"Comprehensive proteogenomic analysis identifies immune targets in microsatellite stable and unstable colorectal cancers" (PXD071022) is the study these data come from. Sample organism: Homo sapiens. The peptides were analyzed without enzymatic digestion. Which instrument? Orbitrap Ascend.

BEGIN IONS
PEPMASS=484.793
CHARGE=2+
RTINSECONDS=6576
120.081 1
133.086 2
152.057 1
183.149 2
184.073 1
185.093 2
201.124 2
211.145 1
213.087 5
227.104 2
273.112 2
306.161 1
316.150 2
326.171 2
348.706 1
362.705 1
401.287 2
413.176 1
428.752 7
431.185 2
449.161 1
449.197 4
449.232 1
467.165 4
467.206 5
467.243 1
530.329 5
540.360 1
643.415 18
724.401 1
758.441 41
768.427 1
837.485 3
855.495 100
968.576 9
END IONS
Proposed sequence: LPDLERLL
Match confidence: very high
Modified residues: none
Elemental formula: C44H77N11O13
Monoisotopic mass: 967.5702 Da
Share of listed intensity explained: 81%
Protein match: DNA mismatch repair protein Msh6 (MSH6, P52701)
Location: 815-822
Measured neutral mass: 967.571 Da
Residues whose order the peaks leave open: none
Ions assigned:
- 401.287: y3
- 530.329: y4
- 643.415: y5
- 758.441: y6
- 855.495: y7
- 211.145: b2
- 326.171: b3
- 724.401: b6
- 362.705: b6^2
- 837.485: b7
- 183.149: a2
- 968.576: precursor
- 185.093: internal PD-28
- 213.087: internal PD